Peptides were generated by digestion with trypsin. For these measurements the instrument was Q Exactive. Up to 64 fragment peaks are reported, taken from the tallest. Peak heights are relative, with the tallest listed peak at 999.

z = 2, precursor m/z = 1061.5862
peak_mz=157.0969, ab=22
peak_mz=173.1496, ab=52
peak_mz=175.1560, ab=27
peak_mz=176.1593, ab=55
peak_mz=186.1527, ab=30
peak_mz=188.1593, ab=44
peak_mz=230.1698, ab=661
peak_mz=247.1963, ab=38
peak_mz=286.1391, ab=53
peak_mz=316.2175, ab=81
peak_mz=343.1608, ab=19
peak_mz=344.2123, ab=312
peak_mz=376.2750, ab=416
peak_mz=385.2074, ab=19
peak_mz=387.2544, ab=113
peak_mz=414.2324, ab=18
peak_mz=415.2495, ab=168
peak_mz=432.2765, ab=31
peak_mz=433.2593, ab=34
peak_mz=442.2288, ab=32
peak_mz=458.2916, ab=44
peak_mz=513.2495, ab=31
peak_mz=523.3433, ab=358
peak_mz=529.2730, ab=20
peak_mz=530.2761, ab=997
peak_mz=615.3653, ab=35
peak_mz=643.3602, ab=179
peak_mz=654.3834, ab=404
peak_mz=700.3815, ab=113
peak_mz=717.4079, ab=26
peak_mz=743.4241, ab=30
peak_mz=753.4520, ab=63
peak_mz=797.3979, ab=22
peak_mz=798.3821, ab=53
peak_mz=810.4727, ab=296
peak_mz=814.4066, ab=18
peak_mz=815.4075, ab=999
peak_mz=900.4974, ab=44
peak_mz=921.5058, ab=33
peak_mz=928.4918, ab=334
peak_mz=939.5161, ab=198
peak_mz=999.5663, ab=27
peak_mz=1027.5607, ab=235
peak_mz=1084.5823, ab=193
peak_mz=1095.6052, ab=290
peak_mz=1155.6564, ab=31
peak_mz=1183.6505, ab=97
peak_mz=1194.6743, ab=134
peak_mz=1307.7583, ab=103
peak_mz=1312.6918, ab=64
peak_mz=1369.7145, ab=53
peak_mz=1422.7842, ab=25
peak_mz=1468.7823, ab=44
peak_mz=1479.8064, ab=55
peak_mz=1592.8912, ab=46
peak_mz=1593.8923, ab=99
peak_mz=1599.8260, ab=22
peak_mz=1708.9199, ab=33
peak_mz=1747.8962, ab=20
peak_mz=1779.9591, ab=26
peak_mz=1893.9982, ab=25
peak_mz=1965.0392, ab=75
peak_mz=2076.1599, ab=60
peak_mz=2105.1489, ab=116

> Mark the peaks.
VG internal at 157.0969 | intact tag at 230.1698 | DLG internal at 286.1391 | a1 at 316.2175 | GVEG internal at 343.1608 | b1 at 344.2123 | y1 at 376.2750 | GDIV internal at 385.2074 | a2 at 387.2544 | b2 at 415.2495 | b3-NH3 at 513.2495 | y2 at 523.3433 | b3 at 530.2761 | a4 at 615.3653 | b4 at 643.3602 | y3 at 654.3834 | b5 at 700.3815 | y4 at 753.4520 | b6-H2O at 797.3979 | b6-NH3 at 798.3821 | y5 at 810.4727 | b6 at 815.4075 | a7 at 900.4974 | y6-H2O at 921.5058 | b7 at 928.4918 | y6 at 939.5161 | a8 at 999.5663 | b8 at 1027.5607 | b9 at 1084.5823 | y8 at 1095.6052 | a10 at 1155.6564 | b10 at 1183.6505 | y9 at 1194.6743 | y10 at 1307.7583 | b11 at 1312.6918 | b12 at 1369.7145 | y11 at 1422.7842 | b13 at 1468.7823 | y12 at 1479.8064 | y13 at 1592.8912 | b14 at 1599.8260

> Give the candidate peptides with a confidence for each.
1) [+229.1629]-NADLGDIVGVEGVMFK[+229.1629]: confident

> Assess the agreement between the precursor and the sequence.
We calculate m/z 1061.5846, so the error is +1.5 ppm.

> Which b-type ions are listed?
b1, b2, b3, b4, b5, b6, b7, b8, b9, b10, b11, b12, b13 and b14.